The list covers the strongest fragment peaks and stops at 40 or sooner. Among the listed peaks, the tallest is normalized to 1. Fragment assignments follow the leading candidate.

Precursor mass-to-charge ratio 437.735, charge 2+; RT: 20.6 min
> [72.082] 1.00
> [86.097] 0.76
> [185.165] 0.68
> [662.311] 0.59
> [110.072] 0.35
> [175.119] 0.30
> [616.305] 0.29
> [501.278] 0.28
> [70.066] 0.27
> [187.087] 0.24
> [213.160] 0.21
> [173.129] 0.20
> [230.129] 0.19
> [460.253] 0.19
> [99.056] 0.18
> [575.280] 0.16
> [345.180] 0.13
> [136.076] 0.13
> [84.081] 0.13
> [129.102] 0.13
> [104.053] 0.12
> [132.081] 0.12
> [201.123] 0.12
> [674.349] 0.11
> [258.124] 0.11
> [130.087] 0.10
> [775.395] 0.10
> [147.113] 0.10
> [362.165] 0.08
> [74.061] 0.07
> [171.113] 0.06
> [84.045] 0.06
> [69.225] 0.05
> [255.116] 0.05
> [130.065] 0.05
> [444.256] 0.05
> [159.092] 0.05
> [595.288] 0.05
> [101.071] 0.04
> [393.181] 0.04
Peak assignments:
72.082: Imm-V
86.097: Imm-L/I
171.113: internal GI
173.129: internal LS-CO
175.119: y1
185.165: a2
201.123: internal LS
213.160: b2
460.253: y4
575.280: y5
662.311: y6
775.395: y7
Proposed sequence: VLSDGIDR
P(correct): 0.99
Mods: none
Monoisotopic mass: 873.4556 Da
Bond coverage: 5 of 7
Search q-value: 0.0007
Observed mass: 873.455 Da
Order taken from the database: G5-D7

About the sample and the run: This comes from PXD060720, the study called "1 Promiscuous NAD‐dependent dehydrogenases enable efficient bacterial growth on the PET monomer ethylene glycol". The sample was taken from Paracoccus denitrificans SD1. Sample details: material: cells. Proteins were digested with trypsin. Measured on Orbitrap Exploris 480 (HCD).